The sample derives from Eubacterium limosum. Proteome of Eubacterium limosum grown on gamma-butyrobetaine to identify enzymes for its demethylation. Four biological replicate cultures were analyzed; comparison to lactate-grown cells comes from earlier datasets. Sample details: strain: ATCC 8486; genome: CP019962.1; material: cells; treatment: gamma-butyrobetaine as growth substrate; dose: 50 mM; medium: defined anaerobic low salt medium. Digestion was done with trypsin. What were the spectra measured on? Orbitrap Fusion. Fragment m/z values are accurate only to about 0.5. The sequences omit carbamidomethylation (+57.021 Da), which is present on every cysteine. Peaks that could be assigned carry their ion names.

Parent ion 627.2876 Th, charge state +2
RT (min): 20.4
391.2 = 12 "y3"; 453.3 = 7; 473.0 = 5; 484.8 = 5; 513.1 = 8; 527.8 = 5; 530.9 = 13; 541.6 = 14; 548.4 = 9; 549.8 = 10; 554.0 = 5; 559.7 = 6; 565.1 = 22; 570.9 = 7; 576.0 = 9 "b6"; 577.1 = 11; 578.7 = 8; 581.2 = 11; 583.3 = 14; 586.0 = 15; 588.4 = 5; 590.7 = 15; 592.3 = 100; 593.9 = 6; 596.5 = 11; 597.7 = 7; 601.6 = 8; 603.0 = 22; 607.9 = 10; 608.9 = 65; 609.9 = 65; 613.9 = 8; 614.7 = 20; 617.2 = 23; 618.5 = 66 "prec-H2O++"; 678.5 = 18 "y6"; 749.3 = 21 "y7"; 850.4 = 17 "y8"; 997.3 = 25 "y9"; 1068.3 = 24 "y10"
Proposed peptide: NAAM(+15.99)TASSIDEK, probability 0.99
PTMs: oxidation on M4; Precursor mass error: +0.1 ppm; Share of listed intensity explained: 26%; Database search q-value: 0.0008; Observed mass: 1252.561 Da; Order taken from the database: N1-A2, S7-I9, D10-K12